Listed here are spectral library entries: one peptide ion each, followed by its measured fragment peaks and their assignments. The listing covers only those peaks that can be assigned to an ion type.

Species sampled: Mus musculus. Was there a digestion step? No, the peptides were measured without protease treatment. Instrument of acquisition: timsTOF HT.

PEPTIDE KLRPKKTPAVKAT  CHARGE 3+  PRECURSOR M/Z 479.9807
228.171 Th / 15 (int(VK))
293.681 Th / 89 (y6²⁺)
319.196 Th / 48 (y3)
367.755 Th / 34 (b6-NH3²⁺)
376.270 Th / 20 (b6²⁺)
396.263 Th / 45 (int(PAVK))
398.283 Th / 17 (b3)
417.787 Th / 24 (b7-H2O²⁺)
418.267 Th / 23 (y4)
426.793 Th / 100 (b7²⁺)
467.297 Th / 35 (int(PAVKA))
473.977 Th / 53 (precursor-H2O³⁺)
474.304 Th / 76 (precursor-NH3³⁺)
489.303 Th / 31 (y5)
495.344 Th / 13 (b4)
551.361 Th / 40 (b10-H2O²⁺)
560.372 Th / 72 (b10²⁺)
568.344 Th / 18 (y6-H2O)
586.357 Th / 72 (y6)
606.416 Th / 15 (b5-NH3)
623.434 Th / 43 (b5)
624.415 Th / 37 (b11²⁺)
624.920 Th / 42 (b11²⁺ M+1)
655.420 Th / 18 (y12²⁺)
734.504 Th / 13 (b6-NH3)
751.533 Th / 35 (b6)
P(correct): 99%

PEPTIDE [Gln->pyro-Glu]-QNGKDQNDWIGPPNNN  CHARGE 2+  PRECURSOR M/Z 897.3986
458.201 Th / 12 (y4)
526.223 Th / 4 (b5)
538.232 Th / 6 (y5-NH3)
555.254 Th / 46 (y5)
595.249 Th / 18 (y6-NH3)
612.275 Th / 100 (y6)
654.286 Th / 2 (b6)
708.310 Th / 1 (b13-H2O²⁺)
725.357 Th / 13 (y7)
768.320 Th / 1 (b7)
831.371 Th / 1 (b15²⁺)
831.872 Th / 2 (b15²⁺ M+1)
883.358 Th / 6 (b8)
888.388 Th / 2 (precursor-H2O²⁺)
888.889 Th / 3 (precursor-NH3²⁺)
889.397 Th / 3 (precursor-NH3²⁺ M+1)
911.447 Th / 7 (y8)
1069.442 Th / 7 (b9)
1154.530 Th / 2 (a10)
1165.500 Th / 4 (b10-NH3)
1182.514 Th / 12 (b10)
1239.533 Th / 6 (b11)
P(correct): 99%

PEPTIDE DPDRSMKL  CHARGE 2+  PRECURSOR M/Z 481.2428
260.194 Th / 14 (y2)
277.121 Th / 4 (b5-H2O²⁺)
414.724 Th / 8 (y7-H2O²⁺)
415.220 Th / 20 (y7-NH3²⁺)
415.695 Th / 10 (b7²⁺)
423.729 Th / 100 (y7²⁺)
456.220 Th / 5 (a4)
472.235 Th / 10 (precursor-H2O²⁺)
472.733 Th / 18 (precursor-NH3²⁺)
484.207 Th / 4 (b4)
503.277 Th / 5 (int(RSMK))
571.249 Th / 5 (b5)
587.261 Th / 30 (int(PDRSM))
634.370 Th / 9 (y5)
674.295 Th / 19 (a6)
684.273 Th / 7 (b6-H2O)
702.292 Th / 68 (b6)
715.360 Th / 19 (int(PDRSMK))
749.395 Th / 9 (y6)
830.382 Th / 12 (b7)
846.458 Th / 4 (y7)
P(correct): 99%